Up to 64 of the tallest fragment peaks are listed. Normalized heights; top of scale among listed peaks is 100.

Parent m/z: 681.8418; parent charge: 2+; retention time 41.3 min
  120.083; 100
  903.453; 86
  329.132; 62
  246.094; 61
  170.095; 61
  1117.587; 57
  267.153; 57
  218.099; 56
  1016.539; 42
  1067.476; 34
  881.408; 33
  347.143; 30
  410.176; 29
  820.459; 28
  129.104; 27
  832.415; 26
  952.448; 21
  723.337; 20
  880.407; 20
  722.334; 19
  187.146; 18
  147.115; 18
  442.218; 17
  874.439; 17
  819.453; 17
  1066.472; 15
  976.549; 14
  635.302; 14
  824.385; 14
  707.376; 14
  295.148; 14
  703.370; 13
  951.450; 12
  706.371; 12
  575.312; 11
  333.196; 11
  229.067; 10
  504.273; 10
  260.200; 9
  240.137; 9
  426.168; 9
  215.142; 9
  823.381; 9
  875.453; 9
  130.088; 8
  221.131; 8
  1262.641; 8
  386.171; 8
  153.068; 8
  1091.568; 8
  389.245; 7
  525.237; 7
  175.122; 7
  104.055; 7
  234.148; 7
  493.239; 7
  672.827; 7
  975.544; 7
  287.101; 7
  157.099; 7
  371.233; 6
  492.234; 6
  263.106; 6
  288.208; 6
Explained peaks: 147.115 y1, 260.200 y2, 389.245 y3, 504.273 y4, 575.312 y5, 703.370 y6, 832.415 y7, 903.453 y8, 1016.539 y9, 1117.587 y10, 246.094 b2, 347.143 b3, 129.104 y1-H2O, 130.088 y1-NH3, 371.233 y3-H2O, 229.067 b2-NH3, 329.132 b3-H2O, 442.218 b4-H2O, 218.099 a2, 187.146 internal TI-CO, 215.142 internal TI, 104.055 M immonium
Assignment: NMTIAEQADEIK - high, 99%
Mods: none | Theoretical neutral mass: 1361.6497 Da | Cleavages seen: 10 of 11 | Order not fixed by the main ion series: N1-M2
Likely also present: FFDAGTSGGMSGAR (2+), giving 175.122 y1, 295.148 b2, 410.176 b3, 635.302 y7, 722.334 y8, 823.381 y9, 880.407 y10, 951.450 y11, 1066.472 y12

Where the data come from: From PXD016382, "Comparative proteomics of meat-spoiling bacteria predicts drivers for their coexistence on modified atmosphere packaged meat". Sample conditions: material: bacterial cells; medium: meat simulation medium; time: exponential growth phase. Digestion of the proteins employed trypsin. Setup: Q Exactive HF-X, HCD.